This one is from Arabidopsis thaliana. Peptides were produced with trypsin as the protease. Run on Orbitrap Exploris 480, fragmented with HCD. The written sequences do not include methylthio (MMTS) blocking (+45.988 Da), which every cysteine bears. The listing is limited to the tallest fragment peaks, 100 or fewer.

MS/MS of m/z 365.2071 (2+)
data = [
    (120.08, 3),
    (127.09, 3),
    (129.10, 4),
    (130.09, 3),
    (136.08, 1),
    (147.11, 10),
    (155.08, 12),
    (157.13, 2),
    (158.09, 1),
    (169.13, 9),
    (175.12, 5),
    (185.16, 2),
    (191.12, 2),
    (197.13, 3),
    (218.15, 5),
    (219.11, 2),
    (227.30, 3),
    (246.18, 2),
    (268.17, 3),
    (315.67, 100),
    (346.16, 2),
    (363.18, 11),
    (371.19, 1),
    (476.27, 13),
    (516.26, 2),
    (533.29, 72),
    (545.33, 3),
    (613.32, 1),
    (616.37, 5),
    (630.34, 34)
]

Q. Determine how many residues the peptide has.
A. It contains 7 residues.

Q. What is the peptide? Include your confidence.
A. VPGLGMR - 0.99

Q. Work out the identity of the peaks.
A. 315.67 -> y6++; 533.29 -> y5; 630.34 -> y6; 476.27 -> y4; 155.08 -> int(PG); 363.18 -> y3; 169.13 -> a2; 175.12 -> y1; 197.13 -> b2; 127.09 -> int(PG-CO); 268.17 -> int(PGL); 516.26 -> y5-NH3; 346.16 -> y3-NH3; 613.32 -> y6-NH3; 158.09 -> y1-NH3

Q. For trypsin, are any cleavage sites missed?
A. Count: 0.

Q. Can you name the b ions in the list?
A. b2.